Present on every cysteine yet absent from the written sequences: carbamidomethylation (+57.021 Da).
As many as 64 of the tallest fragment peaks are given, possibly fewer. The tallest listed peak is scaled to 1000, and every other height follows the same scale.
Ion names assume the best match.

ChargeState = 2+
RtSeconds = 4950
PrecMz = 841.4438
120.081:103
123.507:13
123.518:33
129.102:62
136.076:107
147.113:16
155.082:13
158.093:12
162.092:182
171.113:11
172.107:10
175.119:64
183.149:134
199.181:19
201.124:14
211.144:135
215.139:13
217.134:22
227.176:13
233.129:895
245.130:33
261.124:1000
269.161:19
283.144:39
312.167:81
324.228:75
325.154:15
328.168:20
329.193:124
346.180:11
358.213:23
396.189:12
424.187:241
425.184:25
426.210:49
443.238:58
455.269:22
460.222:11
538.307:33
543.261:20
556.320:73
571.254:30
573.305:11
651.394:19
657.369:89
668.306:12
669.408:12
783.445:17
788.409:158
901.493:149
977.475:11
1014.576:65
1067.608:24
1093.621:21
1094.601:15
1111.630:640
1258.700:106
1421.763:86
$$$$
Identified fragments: 175.119: y1 | 329.193: y3 | 443.238: y4 | 556.320: y5 | 657.369: y6 | 788.409: y7 | 901.493: y8 | 1014.576: y9 | 1111.630: y10 | 1258.700: y11 | 1421.763: y12 | 261.124: b2 | 424.187: b3 | 571.254: b4 | 668.306: b5 | 158.093: y1-NH3 | 312.167: y3-NH3 | 426.210: y4-NH3 | 1093.621: y10-H2O | 1094.601: y10-NH3 | 233.129: a2 | 396.189: a3 | 543.261: a4 | 155.082: PG internal | 183.149: PI-CO internal | 199.181: II-CO internal | 211.144: PI internal | 215.139: TL internal | 217.134: FP-CO internal | 227.176: II internal | 245.130: FP internal | 324.228: PII internal | 328.168: IMT-H2O internal | 346.180: IMT internal | 358.213: FPI internal | 455.269: PIIM internal | 460.222: MTLN internal | 120.081: Imm-F | 136.076: Imm-Y
Candidate sequences: {"[Delta:H(2)C(2)]-AYYFPIIMTLNPGR": "85%"}
Calculated monoisotopic mass: 1680.8698 Da | Mass error: +1.9 ppm | Backbone bonds with an ion: 11 of 13 | Source protein: LysM domain protein (TDE_0018, Q73RR7) | Position in protein: 92-105 | Organism: Treponema denticola | Order taken from the database: A1-Y2, P12-G13

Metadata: The sample under study is from Treponema denticola ATCC 35405. The proteins had been digested by trypsin. Instrument used: Q Exactive. Fragmentation used: HCD.